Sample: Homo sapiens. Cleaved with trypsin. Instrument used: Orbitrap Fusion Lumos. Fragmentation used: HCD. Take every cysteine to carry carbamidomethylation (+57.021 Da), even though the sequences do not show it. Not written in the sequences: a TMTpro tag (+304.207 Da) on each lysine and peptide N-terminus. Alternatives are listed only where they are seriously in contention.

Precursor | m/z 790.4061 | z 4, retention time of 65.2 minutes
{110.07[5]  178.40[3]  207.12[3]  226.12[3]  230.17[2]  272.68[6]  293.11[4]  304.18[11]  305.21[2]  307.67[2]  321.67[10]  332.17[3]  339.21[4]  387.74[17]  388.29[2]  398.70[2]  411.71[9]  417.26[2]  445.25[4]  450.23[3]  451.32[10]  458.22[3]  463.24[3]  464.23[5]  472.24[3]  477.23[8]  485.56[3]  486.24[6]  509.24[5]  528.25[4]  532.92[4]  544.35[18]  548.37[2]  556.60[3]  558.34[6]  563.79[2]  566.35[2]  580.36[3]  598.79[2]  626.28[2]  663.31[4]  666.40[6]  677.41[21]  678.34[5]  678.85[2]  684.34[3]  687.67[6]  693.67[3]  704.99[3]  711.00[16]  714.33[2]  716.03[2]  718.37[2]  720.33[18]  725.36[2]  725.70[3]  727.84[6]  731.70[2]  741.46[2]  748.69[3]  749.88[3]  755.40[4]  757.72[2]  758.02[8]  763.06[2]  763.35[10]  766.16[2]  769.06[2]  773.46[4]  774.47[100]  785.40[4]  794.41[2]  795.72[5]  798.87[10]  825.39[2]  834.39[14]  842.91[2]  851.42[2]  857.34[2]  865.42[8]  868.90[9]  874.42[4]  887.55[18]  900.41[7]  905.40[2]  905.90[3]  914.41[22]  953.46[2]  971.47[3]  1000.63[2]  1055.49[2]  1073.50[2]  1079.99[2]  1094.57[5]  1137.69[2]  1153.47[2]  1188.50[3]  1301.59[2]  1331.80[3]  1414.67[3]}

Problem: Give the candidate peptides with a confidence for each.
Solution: {"RT[Phospho]PTMPQEEAAACPPHILPPEK": "99%"}

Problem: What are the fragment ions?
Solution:
110.07 → imm(H)
226.12 → PQ internal
272.68 → b2-H3PO4++
305.21 → intact tag
321.67 → b2++
332.17 → PPH internal
339.21 → y3++
387.74 → y4++
411.71 → b4-H2O++
445.25 → PPHI internal
451.32 → y1
477.23 → b5-H2O++
486.24 → b5++
544.35 → b2-H3PO4
558.34 → PPHIL internal
580.36 → y2
598.79 → b7++
626.28 → PQEEAA internal
663.31 → b8++
666.40 → y9++
677.41 → y3
678.85 → b9-H3PO4++
720.33 → b16+++
727.84 → b9++
749.88 → b11-H3PO4++
758.02 → b17+++
763.35 → b10++
774.47 → y4
785.40 → b12-H3PO4++
795.72 → b18+++
798.87 → b11++
825.39 → b12-H2O++
834.39 → b12++
865.42 → b13-H3PO4++
887.55 → y5
905.40 → b13-H2O++
905.90 → b13-NH3++
914.41 → b13++
953.46 → b5-H2O
971.47 → b5
1000.63 → y6
1079.99 → b16++
1094.57 → y17++
1137.69 → y7
1331.80 → y9

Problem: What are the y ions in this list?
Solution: y1, y2, y3, y4, y5, y6, y7, y9 and y17.

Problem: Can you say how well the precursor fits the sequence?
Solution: From the calculated m/z, 790.4060, an error of +0.1 ppm follows.